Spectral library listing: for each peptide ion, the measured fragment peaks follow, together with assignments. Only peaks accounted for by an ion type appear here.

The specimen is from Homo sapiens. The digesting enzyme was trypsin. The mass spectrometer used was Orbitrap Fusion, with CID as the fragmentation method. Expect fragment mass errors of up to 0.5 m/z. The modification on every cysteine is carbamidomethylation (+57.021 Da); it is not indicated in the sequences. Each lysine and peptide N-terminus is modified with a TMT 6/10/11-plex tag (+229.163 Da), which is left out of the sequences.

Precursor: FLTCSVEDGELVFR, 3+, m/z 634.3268
322.14	24	y2
421.15	20	y3
490.20	10	b2
534.23	23	y4
619.91	13	b9²⁺
628.40	12	p-H2O³⁺
684.21	20	b10²⁺
720.24	20	y6
740.94	53	b11²⁺
751.26	7	b4
790.57	100	b12²⁺
835.35	18	y7
864.06	10	b13²⁺
937.41	15	b6
964.46	18	y8
965.47	9	y8+i
Certainty: confident

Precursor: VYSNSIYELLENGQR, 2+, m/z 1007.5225
329.11	27	b1
474.21	80	y4
492.32	45	b2
579.24	25	b3
603.19	24	y5
780.46	71	b5
781.53	21	b5+i
829.26	100	y7
830.26	53	y7+i
893.48	81	b6
894.34	41	b6+i
958.38	63	y8
1121.37	73	y9
1185.59	60	b8
1298.71	54	b9
1540.70	40	b11
1685.70	68	y14
Certainty: confident

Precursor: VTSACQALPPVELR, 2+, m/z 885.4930
288.14	8	y2
301.13	5	a1
329.16	13	b1
430.18	7	b2
517.36	8	b3
588.33	10	b4
589.35	4	b4+i
613.34	8	y5
693.32	8	y6-NH3
710.37	100	y6
748.29	6	b5
823.49	9	y7
859.45	4	b6-NH3
876.66	15	p-H2O²⁺
894.45	7	y8
947.41	31	b7
1060.55	81	b8
1182.59	10	y10
1253.57	9	y11
1254.59	15	b10
1340.62	6	y12
1441.67	12	y13
Certainty: confident